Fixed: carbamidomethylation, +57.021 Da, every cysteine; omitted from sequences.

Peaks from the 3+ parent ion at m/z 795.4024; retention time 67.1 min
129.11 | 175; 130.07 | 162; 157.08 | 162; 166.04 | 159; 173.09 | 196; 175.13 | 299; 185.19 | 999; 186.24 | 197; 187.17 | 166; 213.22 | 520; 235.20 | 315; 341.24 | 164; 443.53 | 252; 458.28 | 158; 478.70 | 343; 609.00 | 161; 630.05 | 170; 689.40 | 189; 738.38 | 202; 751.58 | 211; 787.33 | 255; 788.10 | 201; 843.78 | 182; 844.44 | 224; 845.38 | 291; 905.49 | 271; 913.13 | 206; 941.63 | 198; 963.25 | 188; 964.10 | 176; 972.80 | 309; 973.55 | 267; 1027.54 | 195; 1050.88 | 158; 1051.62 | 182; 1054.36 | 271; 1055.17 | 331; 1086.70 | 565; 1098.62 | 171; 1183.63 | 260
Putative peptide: RGEQAPVFAAVGPMQFEVASHR 0.99
Modifications: none
Share of listed intensity explained: 30%
Bonds covered: 10 of 21
From protein: Peptide chain release factor 3 (prfC, I7F834)
Location: 454-475
Fragment annotation:
129.11 | 175 a1; 130.07 | 162 unknown; 157.08 | 162 y1-18 or y2^2; 166.04 | 159 unknown; 173.09 | 196 unknown; 175.13 | 299 y1; 185.19 | 999 unknown; 186.24 | 197 unknown; 187.17 | 166 unknown; 213.22 | 520 unknown; 235.20 | 315 unknown; 341.24 | 164 unknown; 443.53 | 252 b8^2; 458.28 | 158 unknown; 478.70 | 343 b9^2; 609.00 | 161 unknown; 630.05 | 170 y11^2; 689.40 | 189 unknown; 738.38 | 202 b7; 751.58 | 211 unknown; 787.33 | 255 unknown; 788.10 | 201 unknown; 843.78 | 182 b16^2; 844.44 | 224 unknown; 845.38 | 291 y7; 905.49 | 271 unknown; 913.13 | 206 y17-18^2; 941.63 | 198 unknown; 963.25 | 188 unknown; 964.10 | 176 unknown; 972.80 | 309 unknown; 973.55 | 267 y8; 1027.54 | 195 b10; 1050.88 | 158 unknown; 1051.62 | 182 unknown; 1054.36 | 271 unknown; 1055.17 | 331 unknown; 1086.70 | 565 unknown; 1098.62 | 171 unknown; 1183.63 | 260 b12

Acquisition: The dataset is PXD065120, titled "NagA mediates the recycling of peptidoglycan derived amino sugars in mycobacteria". organism=Mycolicibacterium smegmatis. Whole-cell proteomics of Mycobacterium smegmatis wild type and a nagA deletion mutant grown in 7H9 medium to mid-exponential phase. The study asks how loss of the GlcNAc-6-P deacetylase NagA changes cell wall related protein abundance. Conditions of this sample: material: whole cells; medium: Middlebrook 7H9; time: mid-exponential phase (OD600 0.8); genotype: wild type. The peptides come from proteins digested with trypsin. The peptides were measured on Orbitrap Fusion. Low-resolution MS/MS; allow 0.5 m/z on fragment masses.